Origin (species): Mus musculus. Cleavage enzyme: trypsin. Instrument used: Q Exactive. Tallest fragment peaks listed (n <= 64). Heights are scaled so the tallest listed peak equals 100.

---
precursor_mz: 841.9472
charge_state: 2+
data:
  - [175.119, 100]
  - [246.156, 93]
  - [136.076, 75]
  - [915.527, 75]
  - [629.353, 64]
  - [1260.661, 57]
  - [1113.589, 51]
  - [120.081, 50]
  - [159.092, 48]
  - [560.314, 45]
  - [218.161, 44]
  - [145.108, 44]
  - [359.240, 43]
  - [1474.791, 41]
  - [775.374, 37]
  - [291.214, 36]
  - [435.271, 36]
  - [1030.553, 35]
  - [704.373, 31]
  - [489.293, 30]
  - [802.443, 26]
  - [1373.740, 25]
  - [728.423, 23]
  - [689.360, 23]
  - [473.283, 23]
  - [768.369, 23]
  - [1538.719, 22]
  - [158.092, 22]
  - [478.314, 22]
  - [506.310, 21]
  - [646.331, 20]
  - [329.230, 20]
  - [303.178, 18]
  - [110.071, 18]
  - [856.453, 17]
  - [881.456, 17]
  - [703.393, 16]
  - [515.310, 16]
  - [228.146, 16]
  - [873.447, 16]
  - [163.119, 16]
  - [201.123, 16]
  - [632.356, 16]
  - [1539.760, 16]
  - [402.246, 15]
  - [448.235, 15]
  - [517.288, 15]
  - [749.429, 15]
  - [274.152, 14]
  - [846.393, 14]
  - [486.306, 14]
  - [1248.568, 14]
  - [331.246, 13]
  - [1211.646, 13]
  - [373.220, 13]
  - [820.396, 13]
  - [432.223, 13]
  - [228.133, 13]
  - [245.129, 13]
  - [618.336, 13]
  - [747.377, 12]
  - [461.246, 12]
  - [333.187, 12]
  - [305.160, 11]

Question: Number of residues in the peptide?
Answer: 13 residues in total.

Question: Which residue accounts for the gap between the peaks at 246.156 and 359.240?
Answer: Difference 113.084, in line with leucine or isoleucine (L/I) (residue mass 113.084).

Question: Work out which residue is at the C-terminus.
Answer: Arginine [R].

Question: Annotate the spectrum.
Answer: 175.119 = y1, 333.187 = y3, 461.246 = y4, 560.314 = y5, 689.360 = y6, 802.443 = y7, 915.527 = y8, 1030.553 = y9, 246.156 = b1, 359.240 = b2, 506.310 = b3, 768.369 = b5, 881.456 = b6, 158.092 = y1-NH3, 228.146 = y2-H2O, 1113.589 = y10-CH4SO, 1260.661 = y11-CH4SO, 1373.740 = y12-CH4SO, 704.373 = b5-CH4SO, 218.161 = a1, 331.246 = a2, 478.314 = a3, 120.081 = imm F, 145.108 = tag ion

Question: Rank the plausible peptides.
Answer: {"[iTRAQ4plex]-TIFM[Oxidation]DLIEVQSAR": "98%"}